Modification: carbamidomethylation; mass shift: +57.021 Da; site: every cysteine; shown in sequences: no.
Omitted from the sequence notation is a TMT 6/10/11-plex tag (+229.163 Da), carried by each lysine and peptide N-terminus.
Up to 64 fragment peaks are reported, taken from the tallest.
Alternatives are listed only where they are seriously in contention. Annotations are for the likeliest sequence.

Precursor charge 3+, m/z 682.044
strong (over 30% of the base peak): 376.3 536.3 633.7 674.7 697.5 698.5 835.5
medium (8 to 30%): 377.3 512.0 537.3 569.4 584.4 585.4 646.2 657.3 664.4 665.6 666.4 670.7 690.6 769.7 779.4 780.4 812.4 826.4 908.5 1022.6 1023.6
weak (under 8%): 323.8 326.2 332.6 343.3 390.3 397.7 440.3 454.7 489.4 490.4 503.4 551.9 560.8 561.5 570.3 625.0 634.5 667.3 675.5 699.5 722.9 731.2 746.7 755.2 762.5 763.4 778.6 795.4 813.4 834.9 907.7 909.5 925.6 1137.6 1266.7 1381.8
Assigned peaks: y1+ at 376.3; y2+ at 536.3; y3+ at 664.4; y4+ at 779.4; y4++ at 390.3; y5+ at 908.5; y7+ at 1137.6; y9++ at 674.7; y10++ at 731.2; b1+ at 343.3; b4+ at 584.4; b5+ at 697.5; b7+ at 907.7; b8+ at 1022.6; b8++ at 512.0; b10++ at 633.7; b12++ at 755.2; b13++ at 834.9; y4-NH3+ at 762.5; y9-H2O++ at 665.6; y1+ 13C at 377.3; y2+ 13C at 537.3; b4+ 13C at 585.4; b5+ 13C at 698.5; y4+ 13C at 780.4; y5+ 13C at 909.5
Proposed sequence: IAGILPLDNEDQCK
Estimated confidence: high
Modified residues: only the fixed ones
Formula: C83[13C]8H152N20[15N]2O28S
Theoretical neutral mass: 2043.1076 Da
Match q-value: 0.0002
Protein match: Centriolar coiled-coil protein of 110 kDa (CCP110, O43303)
Location: 142-155
Species: Homo sapiens
Order not shown by the fragments: A2-I4, P6-L7

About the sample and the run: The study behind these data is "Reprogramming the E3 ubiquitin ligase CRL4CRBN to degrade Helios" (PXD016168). The sample was taken from Homo sapiens. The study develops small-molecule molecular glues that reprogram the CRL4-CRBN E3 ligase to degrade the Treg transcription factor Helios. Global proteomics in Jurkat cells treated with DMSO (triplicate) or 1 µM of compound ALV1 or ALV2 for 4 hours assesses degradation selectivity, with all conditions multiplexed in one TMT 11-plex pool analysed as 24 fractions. Conditions of this sample: run type: fraction series; strain: Jurkat; material: cells; health: T-cell acute lymphoblastic leukemia cell line; time: 4 hours; tmt channels: vehicle (DMSO) x3, ALV1 1 µM, ALV2 1 µM; fraction: 15. The digestion used trypsin. Recorded with CID fragmentation (instrument: Orbitrap Fusion Lumos). Fragment masses are of low resolution, good to about 0.5 m/z.